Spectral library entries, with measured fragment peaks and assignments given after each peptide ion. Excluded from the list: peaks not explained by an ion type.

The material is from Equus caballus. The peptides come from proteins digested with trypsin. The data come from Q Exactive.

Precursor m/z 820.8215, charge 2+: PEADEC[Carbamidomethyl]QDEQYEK
130.087,18 (y1-NH3+)
136.076,34 (Y immonium)
147.113,26 (y1+)
199.108,96 (a2+)
227.103,100 (b2+)
245.077,16 (internal DE)
258.145,27 (y2-H2O+)
298.140,33 (b3+)
413.168,26 (b4+)
439.220,20 (y3+)
567.277,15 (y4+)
696.321,21 (y5+)
Match confidence: near certain

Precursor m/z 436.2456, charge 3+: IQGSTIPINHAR
145.061,3 (internal GS)
158.092,6 (y1-NH3+)
175.119,30 (y1+)
183.149,22 (internal IP-CO)
186.087,12 (internal QG)
211.145,7 (internal IP)
225.124,7 (b2-NH3+)
228.098,40 (internal GST-H2O)
242.150,11 (b2+)
246.108,7 (internal GST)
246.156,6 (y2+)
252.110,7 (internal NH)
299.171,3 (b3+)
323.146,3 (internal NHA)
325.187,4 (internal PIN)
354.201,4 (y6++)
366.189,4 (y3-NH3+)
383.215,8 (y3+)
469.241,4 (b5-H2O+)
480.232,9 (y4-NH3+)
497.258,34 (y4+)
533.283,4 (internal PINHA)
610.342,13 (y5+)
690.367,11 (y6-NH3+)
707.395,100 (y6+)
820.477,4 (y7+)
Match confidence: near certain

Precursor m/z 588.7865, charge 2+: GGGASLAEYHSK
130.087,6 (y1-NH3+)
141.066,20 (internal AS-H2O)
147.113,9 (y1+)
159.077,7 (internal AS)
172.072,100 (b3+)
173.129,32 (internal SL-CO)
183.113,5 (internal SL-H2O)
198.087,26 (internal GAS-H2O)
201.087,7 (internal AE)
201.124,10 (internal SL)
215.114,53 (a4+)
216.098,14 (internal GAS)
216.134,7 (y2-H2O+)
225.098,30 (b4-H2O+)
234.145,34 (y2+)
243.109,26 (b4+)
254.150,8 (internal ASL-H2O)
272.160,6 (internal ASL)
273.135,11 (internal YH-CO)
301.130,34 (internal YH)
312.130,15 (b5-H2O+)
330.141,12 (b5+)
353.193,24 (y3-H2O+)
371.204,58 (y3+)
388.161,9 (internal YHS)
401.204,6 (internal SLAE)
425.214,8 (b6-H2O+)
430.172,11 (internal EYH)
501.210,17 (internal AEYH)
516.257,10 (y4-H2O+)
534.268,35 (y4+)
645.300,9 (y5-H2O+)
663.310,22 (y5+)
716.337,13 (y6-H2O+)
734.348,70 (y6+)
847.431,24 (y7+)
916.446,7 (y8-H2O+)
934.464,32 (y8+)
Match confidence: near certain

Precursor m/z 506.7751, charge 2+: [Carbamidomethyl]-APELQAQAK
130.087,88 (y1-NH3+)
147.113,100 (y1+)
198.124,19 (a2+)
200.140,20 (y2-H2O+)
218.150,84 (y2+)
226.119,12 (b2+)
271.140,14 (internal AQA)
313.188,13 (internal LQA)
328.161,21 (internal QAQ)
328.198,28 (y3-H2O+)
329.182,36 (y3-NH3+)
340.186,29 (internal PEL)
346.209,36 (y3+)
353.182,37 (internal ELQ-H2O)
371.193,14 (internal ELQ)
417.246,89 (y4+)
468.246,38 (b4+)
528.278,27 (y5-NH3+)
539.283,21 (internal PELQA)
545.304,46 (y5+)
658.390,92 (y6+)
667.340,16 (b6+)
769.421,21 (y7-H2O+)
787.432,77 (y7+)
884.484,50 (y8+)
Match confidence: very likely